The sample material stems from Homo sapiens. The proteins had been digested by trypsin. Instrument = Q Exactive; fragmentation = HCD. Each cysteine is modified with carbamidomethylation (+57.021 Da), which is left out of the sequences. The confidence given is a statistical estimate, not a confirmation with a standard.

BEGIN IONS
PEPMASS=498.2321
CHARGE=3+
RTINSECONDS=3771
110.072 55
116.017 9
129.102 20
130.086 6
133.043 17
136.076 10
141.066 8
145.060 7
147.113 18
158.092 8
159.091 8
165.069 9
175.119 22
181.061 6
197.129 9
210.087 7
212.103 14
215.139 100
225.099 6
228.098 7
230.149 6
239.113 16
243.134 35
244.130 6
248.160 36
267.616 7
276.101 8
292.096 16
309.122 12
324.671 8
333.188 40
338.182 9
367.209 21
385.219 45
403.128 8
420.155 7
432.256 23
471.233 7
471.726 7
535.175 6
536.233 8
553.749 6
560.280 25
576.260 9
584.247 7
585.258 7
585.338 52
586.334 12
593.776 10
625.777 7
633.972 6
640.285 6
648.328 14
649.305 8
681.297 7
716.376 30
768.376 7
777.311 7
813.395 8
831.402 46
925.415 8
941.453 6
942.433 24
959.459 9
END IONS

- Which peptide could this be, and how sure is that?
  LESGM[+15.9949]QN[+0.9840]MSIHTK
Match probability: 99%

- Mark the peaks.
  147.113 [y1] | 248.160 [y2] | 385.219 [y3] | 585.338 [y5] | 716.376 [y6] | 831.402 [y7] | 959.459 [y8] | 553.749 [y9++] | 625.777 [y11++] | 243.134 [b2] | 777.311 [b7] | 129.102 [y1-H2O] | 130.086 [y1-NH3] | 230.149 [y2-H2O] | 367.209 [y3-H2O] | 813.395 [y7-H2O] | 941.453 [y8-H2O] | 942.433 [y8-NH3] | 471.233 [y8-H2O++] | 593.776 [y11-CH4SO++] | 681.297 [y12-H2O++] | 215.139 [a2] | 145.060 [SG internal] | 239.113 [HT internal] | 276.101 [M[+15.9949]Q internal] | 292.096 [SGM[+15.9949] internal] | 338.182 [SIH internal] | 420.155 [SGM[+15.9949]Q internal] | 110.072 [imm(H)]

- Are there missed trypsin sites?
  It has none.